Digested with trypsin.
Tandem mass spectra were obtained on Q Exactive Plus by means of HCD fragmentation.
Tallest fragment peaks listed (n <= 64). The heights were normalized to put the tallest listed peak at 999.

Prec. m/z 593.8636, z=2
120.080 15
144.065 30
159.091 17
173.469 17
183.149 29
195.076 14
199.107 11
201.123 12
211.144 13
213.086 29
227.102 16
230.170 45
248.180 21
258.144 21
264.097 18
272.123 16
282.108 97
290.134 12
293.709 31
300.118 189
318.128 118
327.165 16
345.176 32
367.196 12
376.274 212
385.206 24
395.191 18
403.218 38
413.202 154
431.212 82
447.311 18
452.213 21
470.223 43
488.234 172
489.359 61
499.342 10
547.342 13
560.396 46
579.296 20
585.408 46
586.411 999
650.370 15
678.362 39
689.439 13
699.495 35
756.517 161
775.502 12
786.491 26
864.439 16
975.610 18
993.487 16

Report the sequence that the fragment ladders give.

The precursor, m/z 593.8636 with charge state 2+, has neutral mass 1185.713 Da.

y ladder (C-terminus first), start = water + proton (19.018):
y1 376.274: +357.256 = K(+229.16)
y2 489.359: +113.085 = L/I
y3 586.411: +97.052 = P
y4 699.495: +113.084 = L/I
y5 756.517: +57.022 = G
Step from the final y ion to the whole peptide (MH+): 430.20 = an unread stretch

With a proton (1.007) as the starting point, the b ladder from the N-terminus reads:
b1 144.065: +143.058 = T with the terminal +42.01
b3 318.128: +174.063 = tentatively S + S
b4 431.212: +113.084 = L/I
b5 488.234: +57.022 = G

These steps get as far as (ac)-T<174.063>LGLPLK(tmt), leaving the gaps open. Any L could be I.

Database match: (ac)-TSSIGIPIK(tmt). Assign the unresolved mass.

The gap of 174.063 is SS, calculated 174.064.
The peptide's calculated mass is 1185.717 Da.

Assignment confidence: very high
Interpreted peaks:
y1: 376.274
y2: 489.359
y3: 586.411
y4: 699.495
y5: 756.517
b1: 144.065
b3: 318.128
b4: 431.212
b5: 488.234
b2-H2O: 213.086
b3-H2O: 300.118
b4-H2O: 413.202
b5-H2O: 470.223
a3: 290.134
a4: 403.218
int(IP-CO): 183.149
int(SI): 201.123
int(IP): 211.144
int(SIG): 258.144
int(SSIG): 345.176
whole tag: 230.170